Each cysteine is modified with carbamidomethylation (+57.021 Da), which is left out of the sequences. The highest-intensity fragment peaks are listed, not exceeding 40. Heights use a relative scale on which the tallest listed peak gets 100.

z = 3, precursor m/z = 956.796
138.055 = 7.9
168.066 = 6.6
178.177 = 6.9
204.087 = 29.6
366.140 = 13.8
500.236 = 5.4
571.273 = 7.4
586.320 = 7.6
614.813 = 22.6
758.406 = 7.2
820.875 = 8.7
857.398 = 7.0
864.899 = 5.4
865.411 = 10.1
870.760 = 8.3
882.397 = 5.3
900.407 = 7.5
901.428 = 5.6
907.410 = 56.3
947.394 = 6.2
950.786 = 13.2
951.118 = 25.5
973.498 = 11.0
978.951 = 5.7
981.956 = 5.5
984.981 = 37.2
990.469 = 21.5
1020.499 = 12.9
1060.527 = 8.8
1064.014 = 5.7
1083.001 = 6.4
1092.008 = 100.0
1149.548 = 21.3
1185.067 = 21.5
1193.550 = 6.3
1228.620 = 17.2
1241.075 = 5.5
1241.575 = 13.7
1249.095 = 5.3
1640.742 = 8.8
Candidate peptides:
1) EELQANGSAPAADKEEPASGSAATPAAAEK	90%
Matched intensity: 47%
Cleavages seen: 13 of 29
Protein's organism: Mus musculus
Ions assigned: [(500.236, "b(4)"), (571.273, "b(5)"), (586.320, "y(6)"), (614.813, "y(14)²⁺"), (758.406, "y(8)"), (820.875, "b(16)²⁺"), (865.411, "y(18)²⁺"), (870.760, "y(28)³⁺"), (882.397, "b(9)-H2O"), (900.407, "b(9)"), (950.786, "precursor-H2O³⁺"), (951.118, "precursor-NH3³⁺"), (973.498, "y(11)"), (984.981, "y(21)²⁺"), (1020.499, "y(22)²⁺"), (1060.527, "y(12)"), (1064.014, "y(23)²⁺"), (1149.548, "y(25)²⁺"), (1185.067, "y(26)²⁺"), (1228.620, "y(14)"), (1249.095, "y(27)²⁺"), (1640.742, "b(16)")]

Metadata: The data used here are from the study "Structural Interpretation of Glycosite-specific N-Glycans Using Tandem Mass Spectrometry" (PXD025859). Conditions of this sample: organism: Mus musculus; material: brain; treatment: hexosaminidase. Proteins were subjected to digestion with trypsin. The fragmentation method was HCD, and the measurements were made on Orbitrap Fusion Lumos.